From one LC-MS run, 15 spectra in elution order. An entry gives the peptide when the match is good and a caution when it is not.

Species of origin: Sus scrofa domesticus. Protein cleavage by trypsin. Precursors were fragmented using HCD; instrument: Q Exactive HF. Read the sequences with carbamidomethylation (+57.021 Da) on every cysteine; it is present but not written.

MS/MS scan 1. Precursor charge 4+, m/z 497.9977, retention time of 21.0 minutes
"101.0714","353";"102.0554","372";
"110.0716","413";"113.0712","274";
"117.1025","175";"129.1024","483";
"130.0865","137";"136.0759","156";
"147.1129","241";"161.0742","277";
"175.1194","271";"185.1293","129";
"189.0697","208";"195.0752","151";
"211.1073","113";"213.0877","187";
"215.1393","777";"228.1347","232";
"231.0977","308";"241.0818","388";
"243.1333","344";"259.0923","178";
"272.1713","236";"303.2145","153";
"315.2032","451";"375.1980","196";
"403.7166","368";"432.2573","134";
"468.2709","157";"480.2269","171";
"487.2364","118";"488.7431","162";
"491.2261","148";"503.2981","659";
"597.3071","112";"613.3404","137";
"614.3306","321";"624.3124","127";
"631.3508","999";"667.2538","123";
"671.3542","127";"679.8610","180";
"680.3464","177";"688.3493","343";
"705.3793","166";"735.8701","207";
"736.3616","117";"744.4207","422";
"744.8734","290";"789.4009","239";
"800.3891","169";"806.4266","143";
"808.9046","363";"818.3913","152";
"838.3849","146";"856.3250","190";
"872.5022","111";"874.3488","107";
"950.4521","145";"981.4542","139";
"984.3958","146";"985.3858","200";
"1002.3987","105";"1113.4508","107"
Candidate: LEEEEDRSQQLQAERK via the M+1 peak
Reliability: 0.99
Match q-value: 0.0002
Ions assigned:
101.0714	immonium Q
102.0554	immonium E
129.1024	y1-H2O
130.0865	y1-NH3
147.1129	y1
215.1393	a2
243.1333	b2
303.2145	y2
432.2573	y3
503.2981	y4
613.3404	y5-H2O
614.3306	y5-NH3
631.3508	y5
671.3542	y11-NH3²⁺
679.8610	y11²⁺
735.8701	y12-NH3²⁺
800.3891	y13-NH3²⁺
808.9046	y13²⁺
872.5022	y7

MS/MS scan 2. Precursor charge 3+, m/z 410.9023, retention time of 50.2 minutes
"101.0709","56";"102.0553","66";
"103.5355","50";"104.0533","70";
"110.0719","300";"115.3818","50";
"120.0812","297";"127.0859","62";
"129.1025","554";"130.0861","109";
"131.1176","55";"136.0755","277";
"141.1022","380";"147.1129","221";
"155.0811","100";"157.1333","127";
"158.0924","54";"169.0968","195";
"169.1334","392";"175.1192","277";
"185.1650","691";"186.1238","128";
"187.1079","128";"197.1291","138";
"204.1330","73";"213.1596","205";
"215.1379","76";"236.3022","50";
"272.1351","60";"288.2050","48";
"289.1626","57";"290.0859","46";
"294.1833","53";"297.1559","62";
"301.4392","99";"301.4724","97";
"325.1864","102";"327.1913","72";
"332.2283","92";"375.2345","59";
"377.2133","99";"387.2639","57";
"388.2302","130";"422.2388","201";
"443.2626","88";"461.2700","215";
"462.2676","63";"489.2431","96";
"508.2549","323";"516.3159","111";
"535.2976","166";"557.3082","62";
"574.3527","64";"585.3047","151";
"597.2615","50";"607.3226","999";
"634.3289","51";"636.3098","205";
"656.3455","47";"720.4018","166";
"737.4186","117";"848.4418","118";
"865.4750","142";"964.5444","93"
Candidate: APPVQYIEGKK via the M+1 peak
Reliability: 0.98
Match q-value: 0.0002
Ions assigned:
101.0709	immonium Q
102.0553	immonium E
129.1025	y1-H2O
130.0861	y1-NH3
136.0755	immonium Y
141.1022	a2
147.1129	y1
169.0968	b2
294.1833	int(PPV)
325.1864	int(PVQ)
332.2283	y3
422.2388	int(PPVQ)
443.2626	y4-H2O
461.2700	y4
574.3527	y5
585.3047	int(PPVQY)
656.3455	b6
737.4186	y6
848.4418	y7-NH3
865.4750	y7
964.5444	y8

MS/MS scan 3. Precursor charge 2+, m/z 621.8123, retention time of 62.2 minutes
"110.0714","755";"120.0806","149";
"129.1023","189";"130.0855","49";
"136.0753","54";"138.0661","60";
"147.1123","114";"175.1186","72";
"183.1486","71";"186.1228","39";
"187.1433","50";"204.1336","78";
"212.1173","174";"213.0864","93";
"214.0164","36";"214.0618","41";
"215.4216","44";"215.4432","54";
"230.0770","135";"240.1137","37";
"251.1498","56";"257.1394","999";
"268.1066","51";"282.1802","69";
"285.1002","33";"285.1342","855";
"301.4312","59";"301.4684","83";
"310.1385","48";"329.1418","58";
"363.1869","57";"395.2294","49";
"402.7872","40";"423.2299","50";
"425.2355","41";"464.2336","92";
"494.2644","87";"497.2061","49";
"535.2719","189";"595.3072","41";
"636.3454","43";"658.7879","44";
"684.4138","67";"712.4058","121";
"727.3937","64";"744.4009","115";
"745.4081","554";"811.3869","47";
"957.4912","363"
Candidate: HFPDPIATSEK via the M+1 peak
Reliability: 0.99
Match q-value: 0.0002
Ions assigned:
110.0714	immonium H
120.0806	immonium F
129.1023	y1-H2O
130.0855	y1-NH3
147.1123	y1
213.0864	int(PD)
257.1394	a2
282.1802	int(PIA)
285.1342	b2
310.1385	int(PDP)
363.1869	y3
464.2336	y4
535.2719	y5
595.3072	int(PDPIAT)
727.3937	y7-H2O
745.4081	y7
957.4912	y9

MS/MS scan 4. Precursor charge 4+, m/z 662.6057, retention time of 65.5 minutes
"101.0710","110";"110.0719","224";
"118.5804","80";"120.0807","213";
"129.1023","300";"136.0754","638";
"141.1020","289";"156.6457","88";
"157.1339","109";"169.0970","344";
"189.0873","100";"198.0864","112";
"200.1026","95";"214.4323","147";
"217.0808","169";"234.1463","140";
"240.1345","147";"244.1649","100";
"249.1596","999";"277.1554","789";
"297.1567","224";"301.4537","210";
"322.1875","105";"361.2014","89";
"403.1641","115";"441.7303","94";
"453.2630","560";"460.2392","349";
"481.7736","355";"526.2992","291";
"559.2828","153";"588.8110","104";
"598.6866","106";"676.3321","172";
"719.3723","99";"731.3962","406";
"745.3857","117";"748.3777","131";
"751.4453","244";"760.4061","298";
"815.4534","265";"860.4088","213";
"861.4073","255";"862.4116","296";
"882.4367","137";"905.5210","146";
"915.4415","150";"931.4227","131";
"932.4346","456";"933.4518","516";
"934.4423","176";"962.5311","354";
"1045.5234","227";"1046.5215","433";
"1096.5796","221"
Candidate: APAQSPGEDARPSPPLLGPGPKPGAGPK via the M+1 peak
Reliability: 0.90
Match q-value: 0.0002
Ions assigned:
101.0710	immonium Q
129.1023	y1-H2O
141.1020	a2
169.0970	b2
240.1345	b3
244.1649	y2
297.1567	int(PAQ)
453.2630	y10²⁺
481.7736	y11²⁺
526.2992	y6
598.6866	y19³⁺
731.3962	y23³⁺
751.4453	y8
760.4061	y24³⁺
905.5210	y10
962.5311	y11
1096.5796	y23²⁺

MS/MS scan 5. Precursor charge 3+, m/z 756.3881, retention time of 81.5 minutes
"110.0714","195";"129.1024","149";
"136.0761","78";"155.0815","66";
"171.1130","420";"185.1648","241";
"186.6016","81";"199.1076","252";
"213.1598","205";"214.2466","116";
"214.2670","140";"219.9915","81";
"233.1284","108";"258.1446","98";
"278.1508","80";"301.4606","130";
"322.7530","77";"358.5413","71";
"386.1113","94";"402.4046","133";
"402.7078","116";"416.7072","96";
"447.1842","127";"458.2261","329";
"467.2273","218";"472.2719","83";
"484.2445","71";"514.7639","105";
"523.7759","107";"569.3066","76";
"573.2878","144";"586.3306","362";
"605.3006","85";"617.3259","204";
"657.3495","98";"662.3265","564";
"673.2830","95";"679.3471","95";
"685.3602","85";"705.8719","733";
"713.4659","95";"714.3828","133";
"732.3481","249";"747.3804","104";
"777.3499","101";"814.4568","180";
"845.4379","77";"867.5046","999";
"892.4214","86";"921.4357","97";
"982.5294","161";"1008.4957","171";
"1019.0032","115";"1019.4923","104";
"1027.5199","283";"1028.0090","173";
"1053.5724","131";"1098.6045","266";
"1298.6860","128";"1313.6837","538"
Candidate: GGCLLPAWPAWPCAVFLPPR via the M+2 peak
Reliability: 0.20
Runners-up: ATGCQKLIEGYVVRISGGNDK via the M+2 peak, probability 0.15
Ions assigned for the first candidate:
657.3495	y11²⁺
705.8719	y12²⁺
1313.6837	y11

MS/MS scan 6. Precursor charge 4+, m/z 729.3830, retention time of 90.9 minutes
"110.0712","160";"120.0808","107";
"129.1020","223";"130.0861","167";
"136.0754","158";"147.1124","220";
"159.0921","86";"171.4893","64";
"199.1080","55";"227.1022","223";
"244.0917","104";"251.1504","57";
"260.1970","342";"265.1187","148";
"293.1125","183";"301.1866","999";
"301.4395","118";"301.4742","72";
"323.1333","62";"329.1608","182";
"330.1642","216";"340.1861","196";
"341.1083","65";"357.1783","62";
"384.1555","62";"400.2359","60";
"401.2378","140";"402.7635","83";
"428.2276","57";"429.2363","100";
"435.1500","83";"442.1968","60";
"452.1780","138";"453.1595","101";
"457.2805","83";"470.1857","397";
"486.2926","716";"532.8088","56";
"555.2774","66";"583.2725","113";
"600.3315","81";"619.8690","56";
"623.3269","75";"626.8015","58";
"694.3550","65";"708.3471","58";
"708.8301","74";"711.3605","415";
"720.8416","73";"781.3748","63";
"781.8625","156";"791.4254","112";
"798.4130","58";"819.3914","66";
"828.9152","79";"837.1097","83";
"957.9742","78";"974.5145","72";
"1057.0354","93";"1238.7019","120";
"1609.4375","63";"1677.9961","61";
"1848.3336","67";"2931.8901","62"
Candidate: YELHSETQRGDVFIPVESRPDVVLK via the M+1 peak
Reliability: 0.90
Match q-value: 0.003
Ions assigned:
110.0712	immonium H
120.0808	immonium F
129.1020	y1-H2O
130.0861	y1-NH3
136.0754	immonium Y
147.1124	y1
260.1970	y2
265.1187	a2
293.1125	b2
428.2276	int(RGDV)
457.2805	y8²⁺
619.8690	y11²⁺
781.8625	b13²⁺
819.3914	b21³⁺
1238.7019	y11

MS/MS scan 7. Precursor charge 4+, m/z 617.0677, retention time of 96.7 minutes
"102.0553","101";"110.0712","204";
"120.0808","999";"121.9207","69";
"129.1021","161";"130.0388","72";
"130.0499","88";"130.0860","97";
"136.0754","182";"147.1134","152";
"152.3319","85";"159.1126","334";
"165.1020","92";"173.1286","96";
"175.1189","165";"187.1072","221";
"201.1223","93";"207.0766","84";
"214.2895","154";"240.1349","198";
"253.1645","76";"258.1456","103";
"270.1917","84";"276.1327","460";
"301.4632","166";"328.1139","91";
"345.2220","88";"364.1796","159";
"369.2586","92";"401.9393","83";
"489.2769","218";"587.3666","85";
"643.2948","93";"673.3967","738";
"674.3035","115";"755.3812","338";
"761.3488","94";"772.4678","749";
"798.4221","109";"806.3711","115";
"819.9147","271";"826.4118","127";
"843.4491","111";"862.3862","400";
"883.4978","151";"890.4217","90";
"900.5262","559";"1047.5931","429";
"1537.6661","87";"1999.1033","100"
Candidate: LRVPCEAPGNADHFQGLLSGVAR via the M+1 peak
Reliability: 0.90
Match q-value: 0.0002
Ions assigned:
102.0553	immonium E
110.0712	immonium H
120.0808	immonium F
173.1286	int(LS-CO)
175.1189	y1
201.1223	int(LS)
240.1349	int(LSG-H2O)
253.1645	b2-NH3
258.1456	int(LSG)
270.1917	b2
276.1327	int(FQ)
345.2220	y3
369.2586	b3
489.2769	y5
755.3812	b6
772.4678	y8
798.4221	a7
819.9147	y16²⁺
826.4118	b7
883.4978	y9-NH3
900.5262	y9
1047.5931	y10

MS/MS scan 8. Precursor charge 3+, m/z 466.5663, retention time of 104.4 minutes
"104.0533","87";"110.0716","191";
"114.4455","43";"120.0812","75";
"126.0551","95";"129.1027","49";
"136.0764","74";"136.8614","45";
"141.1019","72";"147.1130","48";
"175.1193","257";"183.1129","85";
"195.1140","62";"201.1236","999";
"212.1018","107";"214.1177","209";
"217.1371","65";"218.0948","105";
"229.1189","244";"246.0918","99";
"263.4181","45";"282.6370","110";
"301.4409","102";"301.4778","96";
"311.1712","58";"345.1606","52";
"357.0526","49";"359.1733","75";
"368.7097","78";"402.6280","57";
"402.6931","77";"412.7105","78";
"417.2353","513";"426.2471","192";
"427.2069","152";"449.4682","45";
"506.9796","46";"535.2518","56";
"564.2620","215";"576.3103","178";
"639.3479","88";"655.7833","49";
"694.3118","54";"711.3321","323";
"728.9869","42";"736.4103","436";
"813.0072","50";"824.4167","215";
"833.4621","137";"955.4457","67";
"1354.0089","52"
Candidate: DLVNMLFHHDR via the M+1 peak
Reliability: 0.99
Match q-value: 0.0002
Ions assigned:
104.0533	immonium M
110.0716	immonium H
120.0812	immonium F
175.1193	y1
201.1236	a2
214.1177	int(VN)
218.0948	int(NM-CO)
229.1189	b2
246.0918	int(NM)
282.6370	y4²⁺
345.1606	int(VNM)
359.1733	int(NML)
412.7105	y6²⁺
427.2069	y3
535.2518	y8²⁺
564.2620	y4
694.3118	y5-NH3
711.3321	y5
824.4167	y6
955.4457	y7

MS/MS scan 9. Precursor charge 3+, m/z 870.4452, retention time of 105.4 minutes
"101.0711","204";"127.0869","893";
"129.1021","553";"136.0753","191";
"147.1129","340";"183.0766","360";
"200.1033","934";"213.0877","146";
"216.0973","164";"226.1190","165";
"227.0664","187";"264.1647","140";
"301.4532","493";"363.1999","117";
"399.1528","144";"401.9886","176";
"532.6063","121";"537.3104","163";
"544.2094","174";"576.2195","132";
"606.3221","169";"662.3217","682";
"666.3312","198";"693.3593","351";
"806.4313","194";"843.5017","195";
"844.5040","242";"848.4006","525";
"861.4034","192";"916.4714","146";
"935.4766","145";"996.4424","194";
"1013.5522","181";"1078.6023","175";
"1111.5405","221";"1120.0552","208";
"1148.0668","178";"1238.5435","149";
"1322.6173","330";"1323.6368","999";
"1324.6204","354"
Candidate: AQLGPLQQHLQDSQQEISSLQMK via the M+2 peak
Reliability: 0.85
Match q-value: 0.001
Ions assigned:
101.0711	immonium Q
129.1021	y1-H2O
147.1129	y1
183.0766	b2-NH3
200.1033	b2
606.3221	y5
693.3593	y6
806.4313	y7
935.4766	y8
1148.0668	y20²⁺

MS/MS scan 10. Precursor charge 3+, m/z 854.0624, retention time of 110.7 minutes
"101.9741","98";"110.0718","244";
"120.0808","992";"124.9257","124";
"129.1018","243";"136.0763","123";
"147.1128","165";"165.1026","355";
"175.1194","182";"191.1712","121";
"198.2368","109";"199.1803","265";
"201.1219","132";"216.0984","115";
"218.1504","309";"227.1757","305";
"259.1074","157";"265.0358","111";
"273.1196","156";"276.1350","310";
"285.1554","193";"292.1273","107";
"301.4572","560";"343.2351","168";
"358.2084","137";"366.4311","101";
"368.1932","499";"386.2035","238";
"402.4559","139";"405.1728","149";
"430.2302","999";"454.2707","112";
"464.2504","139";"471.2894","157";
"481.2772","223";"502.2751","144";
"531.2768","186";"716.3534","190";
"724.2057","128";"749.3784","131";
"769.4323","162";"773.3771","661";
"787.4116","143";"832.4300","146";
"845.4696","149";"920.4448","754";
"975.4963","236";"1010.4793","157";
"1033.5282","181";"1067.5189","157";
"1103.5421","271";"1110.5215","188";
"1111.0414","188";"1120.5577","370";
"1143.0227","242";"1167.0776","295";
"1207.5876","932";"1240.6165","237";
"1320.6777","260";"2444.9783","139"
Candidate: FQEAEYQFFEHQSTWVQAQR via the M+1 peak
Reliability: 0.90
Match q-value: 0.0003
Ions assigned:
110.0718	immonium H
120.0808	immonium F
136.0763	immonium Y
175.1194	y1
259.1074	b2-NH3
276.1350	b2
405.1728	b3
502.2751	y4
787.4116	y6
975.4963	y8
1103.5421	y9
1240.6165	y10

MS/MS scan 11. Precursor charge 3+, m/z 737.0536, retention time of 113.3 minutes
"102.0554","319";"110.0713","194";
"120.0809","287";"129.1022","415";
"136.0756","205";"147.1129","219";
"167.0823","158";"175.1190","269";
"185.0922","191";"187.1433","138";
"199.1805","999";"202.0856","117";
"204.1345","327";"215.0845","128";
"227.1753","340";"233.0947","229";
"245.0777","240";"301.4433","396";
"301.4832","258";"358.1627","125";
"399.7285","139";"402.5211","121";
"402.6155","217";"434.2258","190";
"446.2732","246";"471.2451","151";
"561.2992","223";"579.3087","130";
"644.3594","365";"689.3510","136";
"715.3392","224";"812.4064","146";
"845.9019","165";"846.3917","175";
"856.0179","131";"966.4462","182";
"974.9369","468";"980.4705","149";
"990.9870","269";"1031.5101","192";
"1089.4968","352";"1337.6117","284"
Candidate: LIDEITEDTRYTLPLTEGK via the M+2 peak
Reliability: 0.90
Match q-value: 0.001
Ions assigned:
102.0554	immonium E
129.1022	y1-H2O
136.0756	immonium Y
147.1129	y1
199.1805	a2
204.1345	y2
227.1753	b2
358.1627	int(IDE)
434.2258	y4
471.2451	b4
644.3594	y6
812.4064	y14²⁺
990.9870	y17²⁺

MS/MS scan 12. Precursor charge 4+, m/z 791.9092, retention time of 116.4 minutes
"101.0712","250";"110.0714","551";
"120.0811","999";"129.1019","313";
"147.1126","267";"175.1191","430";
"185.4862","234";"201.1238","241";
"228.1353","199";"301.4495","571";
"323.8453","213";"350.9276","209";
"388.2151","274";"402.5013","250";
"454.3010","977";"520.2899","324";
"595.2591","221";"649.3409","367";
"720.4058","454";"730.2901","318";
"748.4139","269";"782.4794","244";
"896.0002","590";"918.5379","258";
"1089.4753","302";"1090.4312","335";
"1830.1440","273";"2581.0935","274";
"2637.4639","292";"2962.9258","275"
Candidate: SCRPNDVTCVLAPVHTISHTVVSLPTFR via the M+1 peak
Reliability: 0.90
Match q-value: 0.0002
Ions assigned:
110.0714	immonium H
120.0811	immonium F
175.1191	y1
201.1238	int(VT)
520.2899	y4
595.2591	b10²⁺
720.4058	y6
730.2901	b6
896.0002	y16²⁺
918.5379	y8
1090.4312	b9

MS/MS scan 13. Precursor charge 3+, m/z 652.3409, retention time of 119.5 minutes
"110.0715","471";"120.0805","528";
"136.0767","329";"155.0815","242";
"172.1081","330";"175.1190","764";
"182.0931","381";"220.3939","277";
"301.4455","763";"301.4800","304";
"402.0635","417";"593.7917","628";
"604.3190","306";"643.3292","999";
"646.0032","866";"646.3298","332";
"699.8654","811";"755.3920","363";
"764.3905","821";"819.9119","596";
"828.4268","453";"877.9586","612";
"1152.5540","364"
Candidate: QAVQELVSLYYEEARR via the M+1 peak
Reliability: 0.90
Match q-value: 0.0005
Ions assigned:
136.0767	immonium Y
172.1081	a2
175.1190	y1
182.0931	b2-H2O
593.7917	y9²⁺
643.3292	y10²⁺
646.0032	precursor-H2O³⁺
646.3298	precursor-NH3³⁺
699.8654	y11²⁺
755.3920	y12-H2O²⁺
764.3905	y12²⁺
819.9119	y13-NH3²⁺
828.4268	y13²⁺
877.9586	y14²⁺

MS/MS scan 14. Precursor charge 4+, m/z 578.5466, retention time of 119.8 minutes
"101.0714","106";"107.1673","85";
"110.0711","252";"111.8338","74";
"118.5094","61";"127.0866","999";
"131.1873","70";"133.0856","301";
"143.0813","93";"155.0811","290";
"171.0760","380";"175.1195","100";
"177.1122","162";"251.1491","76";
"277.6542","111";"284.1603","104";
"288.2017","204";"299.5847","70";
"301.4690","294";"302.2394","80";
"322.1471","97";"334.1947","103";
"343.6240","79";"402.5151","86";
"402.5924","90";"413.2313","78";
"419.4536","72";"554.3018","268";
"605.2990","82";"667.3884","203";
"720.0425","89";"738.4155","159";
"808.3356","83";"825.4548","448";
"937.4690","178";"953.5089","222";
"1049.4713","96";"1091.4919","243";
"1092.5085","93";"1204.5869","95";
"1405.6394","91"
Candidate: GPP(ox)GLP(ox)AHLDEELQSALHEIR
Reliability: 0.30
Runners-up: GPP(ox)GLPAH(ox)LDEELQSALHEIR, probability 0.05
Ions assigned for the first candidate:
101.0714	immonium Q
110.0711	immonium H
127.0866	a2
143.0813	int(P(ox)G-CO)
155.0811	b2
171.0760	int(P(ox)G)
175.1195	y1
251.1491	int(HL)
277.6542	y4²⁺
284.1603	int(P(ox)GL)
288.2017	y2
322.1471	int(P(ox)AH)
334.1947	y5²⁺
413.2313	y7²⁺
554.3018	y4
605.2990	int(P(ox)GLP(ox)AH)
667.3884	y5
738.4155	y6
825.4548	y7
937.4690	y16²⁺
953.5089	y8

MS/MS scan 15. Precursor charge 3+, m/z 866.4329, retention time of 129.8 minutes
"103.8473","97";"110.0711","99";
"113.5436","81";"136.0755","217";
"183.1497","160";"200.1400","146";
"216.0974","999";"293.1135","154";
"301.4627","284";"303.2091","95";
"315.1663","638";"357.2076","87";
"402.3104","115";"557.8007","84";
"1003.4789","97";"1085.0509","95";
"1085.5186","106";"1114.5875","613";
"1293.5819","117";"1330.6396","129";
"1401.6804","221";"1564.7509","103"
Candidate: TNVLYELAQYASEPSEQEQLRK via the M+1 peak
Reliability: 0.85
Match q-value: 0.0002
Ions assigned:
136.0755	immonium Y
200.1400	y3-NH3²⁺
216.0974	b2
293.1135	int(YE)
303.2091	y2
315.1663	b3
557.8007	y9²⁺
1003.4789	y17²⁺
1114.5875	y9
1330.6396	y11
1401.6804	y12
1564.7509	y13